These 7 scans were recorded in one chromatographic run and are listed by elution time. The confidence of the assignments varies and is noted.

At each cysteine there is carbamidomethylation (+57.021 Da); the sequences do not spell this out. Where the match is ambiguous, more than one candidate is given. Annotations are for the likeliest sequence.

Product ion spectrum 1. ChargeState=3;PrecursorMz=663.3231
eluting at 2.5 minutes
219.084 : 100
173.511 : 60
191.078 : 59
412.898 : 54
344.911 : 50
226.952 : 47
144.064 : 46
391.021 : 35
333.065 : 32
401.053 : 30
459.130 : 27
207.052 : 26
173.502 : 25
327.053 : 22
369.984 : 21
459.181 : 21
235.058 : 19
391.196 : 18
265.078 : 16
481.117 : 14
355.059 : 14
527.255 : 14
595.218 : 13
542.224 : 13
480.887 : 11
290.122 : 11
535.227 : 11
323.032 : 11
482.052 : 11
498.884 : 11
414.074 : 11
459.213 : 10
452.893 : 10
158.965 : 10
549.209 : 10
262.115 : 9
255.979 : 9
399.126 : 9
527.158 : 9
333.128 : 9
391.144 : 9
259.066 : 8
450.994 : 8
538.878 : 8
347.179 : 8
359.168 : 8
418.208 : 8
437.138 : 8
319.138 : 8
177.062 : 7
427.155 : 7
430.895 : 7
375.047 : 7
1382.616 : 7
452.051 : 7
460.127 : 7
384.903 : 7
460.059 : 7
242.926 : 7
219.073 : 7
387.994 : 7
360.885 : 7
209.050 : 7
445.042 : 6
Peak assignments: none
Candidates: unassigned

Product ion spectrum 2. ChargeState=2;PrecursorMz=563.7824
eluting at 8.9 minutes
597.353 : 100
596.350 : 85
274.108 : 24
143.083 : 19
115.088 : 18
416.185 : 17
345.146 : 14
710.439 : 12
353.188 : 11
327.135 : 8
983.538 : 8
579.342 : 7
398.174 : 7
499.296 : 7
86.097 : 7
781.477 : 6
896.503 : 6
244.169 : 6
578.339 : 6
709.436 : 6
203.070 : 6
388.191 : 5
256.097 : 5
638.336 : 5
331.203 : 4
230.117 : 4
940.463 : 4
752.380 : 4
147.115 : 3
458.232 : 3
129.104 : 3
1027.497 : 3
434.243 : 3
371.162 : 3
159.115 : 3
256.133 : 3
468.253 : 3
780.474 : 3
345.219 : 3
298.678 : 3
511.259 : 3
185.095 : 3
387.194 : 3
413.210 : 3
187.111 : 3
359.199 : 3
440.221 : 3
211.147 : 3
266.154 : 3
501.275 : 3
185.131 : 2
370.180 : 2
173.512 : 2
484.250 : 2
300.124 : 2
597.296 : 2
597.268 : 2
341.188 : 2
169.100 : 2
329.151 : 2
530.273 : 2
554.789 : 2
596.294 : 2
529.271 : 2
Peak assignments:
- y4, 434.243
- y6 +GF, 638.336
- y7 +N, 752.380
- y9 +ST, 940.463
- y10 +S, 1027.497
- b2 +VS, 187.111
- b2-H2O, 169.100
- b3-H2O, 256.133
- a2, 159.115
Candidates:
1. VSSTNGFSATR (85%)
Elemental formula: C46H75N15O18 | Cleavage: one end was not made by the enzyme

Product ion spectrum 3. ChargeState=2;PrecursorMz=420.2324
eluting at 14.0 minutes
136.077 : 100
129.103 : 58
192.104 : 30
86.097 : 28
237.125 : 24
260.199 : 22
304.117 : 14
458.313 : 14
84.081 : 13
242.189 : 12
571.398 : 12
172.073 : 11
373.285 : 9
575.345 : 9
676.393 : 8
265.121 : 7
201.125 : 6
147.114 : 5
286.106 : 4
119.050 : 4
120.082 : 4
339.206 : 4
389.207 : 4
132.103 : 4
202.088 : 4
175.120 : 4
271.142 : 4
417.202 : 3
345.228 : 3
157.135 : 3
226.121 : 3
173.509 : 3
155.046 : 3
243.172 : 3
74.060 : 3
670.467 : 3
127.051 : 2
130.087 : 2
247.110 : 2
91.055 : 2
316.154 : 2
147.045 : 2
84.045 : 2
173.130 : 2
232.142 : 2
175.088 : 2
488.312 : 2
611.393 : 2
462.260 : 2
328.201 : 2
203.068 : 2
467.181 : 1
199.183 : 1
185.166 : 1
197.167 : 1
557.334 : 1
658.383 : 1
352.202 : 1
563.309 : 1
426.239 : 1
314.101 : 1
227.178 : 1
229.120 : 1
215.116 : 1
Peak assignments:
- y1 +I, 132.103
- y2 +K, 260.199
- y3 +L, 373.285
- y4 +D, 488.312
- y5 +S, 575.345
- y6 +T, 676.393
- b2 +YT, 265.121
- b4 +SD, 467.181
- y2-H2O, 242.189
- y2-NH3, 243.172
- y5-H2O, 557.334
- y6-H2O, 658.383
- b2-H2O, 247.110
- a2, 237.125
- int DL-CO, 201.125
- int SD, 203.068
- int DL, 229.120
- int TSD-H2O, 286.106
- int TSD, 304.117
- int SDL, 316.154
- int TSDL, 417.202
- immonium T, 74.060
- immonium K-NH3, 84.081
- immonium L/I, 86.097
- immonium Y, 136.077
Candidates:
1. YTSDLKI (99%)
Elemental formula: C38H62N8O13 | Cleavage: one end was not made by the enzyme

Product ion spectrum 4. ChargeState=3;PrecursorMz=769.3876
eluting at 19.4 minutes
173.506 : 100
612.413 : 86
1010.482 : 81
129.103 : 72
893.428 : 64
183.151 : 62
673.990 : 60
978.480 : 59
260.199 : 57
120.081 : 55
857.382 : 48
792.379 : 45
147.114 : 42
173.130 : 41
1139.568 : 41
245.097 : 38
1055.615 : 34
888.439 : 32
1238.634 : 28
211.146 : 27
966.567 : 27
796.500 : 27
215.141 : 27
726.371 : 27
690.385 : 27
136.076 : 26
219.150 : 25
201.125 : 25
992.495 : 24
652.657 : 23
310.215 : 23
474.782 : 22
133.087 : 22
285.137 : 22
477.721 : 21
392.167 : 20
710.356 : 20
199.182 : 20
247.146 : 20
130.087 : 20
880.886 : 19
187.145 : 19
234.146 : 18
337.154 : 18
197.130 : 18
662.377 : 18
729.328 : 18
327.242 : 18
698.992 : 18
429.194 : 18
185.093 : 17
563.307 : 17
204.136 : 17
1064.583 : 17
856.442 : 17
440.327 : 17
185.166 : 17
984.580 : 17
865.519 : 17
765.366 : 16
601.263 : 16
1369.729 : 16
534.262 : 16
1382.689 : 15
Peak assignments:
- y1 +K, 147.114
- y2 +G, 204.136
- y8, 792.379
- y9 +T, 893.428
- y10 +V, 992.495
- y11 +F, 1139.568
- y12 +V, 1238.634
- b5, 601.263
- b6 +Q, 729.328
- b7 +Q, 857.382
- y1-H2O, 129.103
- y1-NH3, 130.087
- int PIV, 310.215
- immonium F, 120.081
Candidates:
1. SQQQEQQPIVFVTGTDTDVGK isolated at M+1 (99%)
Elemental formula: C98H157N27O37

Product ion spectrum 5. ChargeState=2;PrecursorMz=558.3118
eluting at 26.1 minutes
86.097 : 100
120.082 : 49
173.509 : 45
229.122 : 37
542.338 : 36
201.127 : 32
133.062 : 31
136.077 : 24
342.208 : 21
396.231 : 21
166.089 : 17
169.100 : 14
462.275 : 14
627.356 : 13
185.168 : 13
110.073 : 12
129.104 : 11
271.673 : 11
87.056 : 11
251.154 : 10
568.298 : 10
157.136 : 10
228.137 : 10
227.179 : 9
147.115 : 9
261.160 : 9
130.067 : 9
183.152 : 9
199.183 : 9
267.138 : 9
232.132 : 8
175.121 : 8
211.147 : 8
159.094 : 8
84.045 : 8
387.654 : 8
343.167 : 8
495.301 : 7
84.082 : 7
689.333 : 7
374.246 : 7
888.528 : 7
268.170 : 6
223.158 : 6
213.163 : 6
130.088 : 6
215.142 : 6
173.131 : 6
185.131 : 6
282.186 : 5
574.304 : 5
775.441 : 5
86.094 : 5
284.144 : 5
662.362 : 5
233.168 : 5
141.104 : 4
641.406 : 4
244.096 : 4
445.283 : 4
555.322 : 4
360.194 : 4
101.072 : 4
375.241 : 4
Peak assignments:
- y1 +N, 133.062
- y2 +V, 232.132
- y3 +Q, 360.194
- y6 +PAV, 627.356
- b2 +DI, 229.122
- b3 +L, 342.208
- y3-NH3, 343.167
- a2, 201.127
- int PAV, 268.170
- int ILF, 374.246
- int PAVQ, 396.231
- int PAVQV, 495.301
- immonium Q-NH3, 84.045
- immonium L/I, 86.097
- immonium N, 87.056
- immonium Q, 101.072
- immonium F, 120.082
Candidates:
1. DILFPAVQVN (99%)
Elemental formula: C52H82N12O15 | Cleavage: one end was not made by the enzyme

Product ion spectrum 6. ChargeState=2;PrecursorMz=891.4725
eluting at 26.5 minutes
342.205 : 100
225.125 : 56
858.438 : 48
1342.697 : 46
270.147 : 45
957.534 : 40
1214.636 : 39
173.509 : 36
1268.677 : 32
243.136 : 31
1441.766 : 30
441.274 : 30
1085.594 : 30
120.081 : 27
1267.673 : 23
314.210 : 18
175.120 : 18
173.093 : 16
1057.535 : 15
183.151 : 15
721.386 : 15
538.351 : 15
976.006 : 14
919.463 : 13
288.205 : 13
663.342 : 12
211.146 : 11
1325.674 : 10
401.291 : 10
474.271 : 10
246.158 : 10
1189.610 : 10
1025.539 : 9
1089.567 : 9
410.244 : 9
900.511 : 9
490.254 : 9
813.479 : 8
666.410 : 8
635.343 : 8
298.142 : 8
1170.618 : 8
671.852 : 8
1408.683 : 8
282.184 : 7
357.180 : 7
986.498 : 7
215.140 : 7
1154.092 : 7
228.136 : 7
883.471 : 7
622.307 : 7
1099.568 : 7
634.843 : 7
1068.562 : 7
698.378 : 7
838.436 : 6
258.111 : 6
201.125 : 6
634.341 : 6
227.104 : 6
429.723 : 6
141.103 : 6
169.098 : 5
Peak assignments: none
Candidates: not identified

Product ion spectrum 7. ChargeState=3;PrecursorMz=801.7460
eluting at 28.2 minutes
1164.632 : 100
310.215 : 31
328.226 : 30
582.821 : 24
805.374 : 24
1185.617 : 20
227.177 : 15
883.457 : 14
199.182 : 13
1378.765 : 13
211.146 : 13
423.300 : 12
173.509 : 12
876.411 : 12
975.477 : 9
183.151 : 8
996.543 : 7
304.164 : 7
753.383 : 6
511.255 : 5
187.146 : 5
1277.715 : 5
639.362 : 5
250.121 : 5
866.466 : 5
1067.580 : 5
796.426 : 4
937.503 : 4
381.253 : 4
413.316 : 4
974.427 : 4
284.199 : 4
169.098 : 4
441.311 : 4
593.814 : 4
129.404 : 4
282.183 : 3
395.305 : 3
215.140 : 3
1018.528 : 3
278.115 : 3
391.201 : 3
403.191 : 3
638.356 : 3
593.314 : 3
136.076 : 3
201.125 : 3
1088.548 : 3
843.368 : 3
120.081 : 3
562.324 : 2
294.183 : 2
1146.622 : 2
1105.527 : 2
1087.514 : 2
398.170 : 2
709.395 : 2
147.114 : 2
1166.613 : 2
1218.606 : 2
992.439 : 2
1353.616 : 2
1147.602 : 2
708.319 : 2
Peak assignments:
- y2 +ER, 304.164
- y6, 708.319
- y7 +P, 805.374
- y7(2+), 403.191
- y8 +A, 876.411
- y9 +V, 975.477
- y11 +PL, 1185.617
- y11(2+), 593.314
- b2 +NY, 278.115
- b3 +I, 391.201
- b9, 992.439
- b10 +L, 1105.527
- b11 +I, 1218.606
- b9-H2O, 974.427
- b10-H2O, 1087.514
- a2, 250.121
- int LVA, 284.199
- int PLV, 310.215
- int PLVA, 381.253
- int IPLV, 423.300
- immonium Y, 136.076
- y11(2+) 13C, 593.814
Candidates:
1. NYINDN[Deamidated]GLSLIPLVAPSTTDER (85%)
2. NYIN[Deamidated]DNGLSLIPLVAPSTTDER (10%)
The site of the modification is ambiguous.
Elemental formula: C104H167N27O38

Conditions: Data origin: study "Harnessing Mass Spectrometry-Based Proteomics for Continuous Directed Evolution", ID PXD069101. In terms of species, the sample is from Saccharomyces cerevisiae. Experimental condition: method: nano C18 LC, Orbitrap Fusion DDA, label-free. The peptides come from proteins digested with trypsin. Frag. method: HCD.